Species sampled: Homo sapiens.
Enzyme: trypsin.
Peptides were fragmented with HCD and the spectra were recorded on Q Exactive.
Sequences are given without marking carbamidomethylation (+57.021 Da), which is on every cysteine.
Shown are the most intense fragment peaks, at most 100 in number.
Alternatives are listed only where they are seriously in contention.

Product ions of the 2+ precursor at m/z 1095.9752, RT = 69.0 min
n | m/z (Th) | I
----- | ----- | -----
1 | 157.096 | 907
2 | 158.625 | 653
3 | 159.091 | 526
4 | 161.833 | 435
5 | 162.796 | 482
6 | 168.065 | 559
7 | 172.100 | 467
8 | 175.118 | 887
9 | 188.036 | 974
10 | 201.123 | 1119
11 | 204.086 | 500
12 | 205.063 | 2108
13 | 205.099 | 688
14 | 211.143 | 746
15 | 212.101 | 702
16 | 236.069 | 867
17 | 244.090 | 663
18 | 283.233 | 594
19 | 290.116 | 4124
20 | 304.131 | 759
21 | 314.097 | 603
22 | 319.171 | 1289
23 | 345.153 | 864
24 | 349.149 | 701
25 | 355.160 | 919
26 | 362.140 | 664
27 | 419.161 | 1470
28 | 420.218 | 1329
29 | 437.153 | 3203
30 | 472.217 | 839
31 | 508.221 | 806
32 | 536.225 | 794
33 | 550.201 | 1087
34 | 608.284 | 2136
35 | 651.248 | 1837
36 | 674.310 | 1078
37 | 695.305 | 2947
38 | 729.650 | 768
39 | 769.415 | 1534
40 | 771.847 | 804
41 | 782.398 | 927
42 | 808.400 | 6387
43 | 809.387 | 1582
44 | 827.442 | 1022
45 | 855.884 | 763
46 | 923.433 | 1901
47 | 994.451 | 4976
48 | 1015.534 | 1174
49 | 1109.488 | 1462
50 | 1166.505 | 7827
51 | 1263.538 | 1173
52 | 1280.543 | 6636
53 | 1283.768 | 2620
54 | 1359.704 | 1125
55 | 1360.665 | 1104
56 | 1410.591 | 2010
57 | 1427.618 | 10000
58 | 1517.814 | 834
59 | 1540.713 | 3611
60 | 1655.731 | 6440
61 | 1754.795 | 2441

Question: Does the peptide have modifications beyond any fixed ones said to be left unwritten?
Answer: Yes, specifically oxidation on M4.

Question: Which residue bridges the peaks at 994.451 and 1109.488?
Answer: Difference 115.037, in line with aspartate (D) (residue mass 115.027).

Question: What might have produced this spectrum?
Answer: TMGM(ox)VDIFNGDADLSGMTGSR
P(correct): 95%

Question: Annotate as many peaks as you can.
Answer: y1 = 175.118, internal LS = 201.123, internal GM(ox) = 205.063, a2 = 205.099, internal GDA = 244.090, b3 = 290.116, internal GM(ox)V = 304.131, y3 = 319.171, internal M(ox)VD = 362.140, internal GM(ox)VD = 419.161, y4 = 420.218, b4 = 437.153, b5-CH4SO = 472.217, a5 = 508.221, b5 = 536.225, y6 = 608.284, b6 = 651.248, y7 = 695.305, y8 = 808.400, y9 = 923.433, y10 = 994.451, y11 = 1109.488, y12 = 1166.505, y13-NH3 = 1263.538, y13 = 1280.543, y14-NH3 = 1410.591, y14 = 1427.618, y15 = 1540.713, y16 = 1655.731, y17 = 1754.795

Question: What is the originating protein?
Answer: Serpin B3 (SERPINB3, P29508), residues 301 to 321.

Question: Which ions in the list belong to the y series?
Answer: y1, y3, y4, y6, y7, y8, y9, y10, y11, y12, y13, y14, y15, y16 and y17.

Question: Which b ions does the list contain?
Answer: b3, b4, b5 and b6.

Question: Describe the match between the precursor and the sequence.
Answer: The error is -1.5 ppm relative to the theoretical m/z of 1095.9768.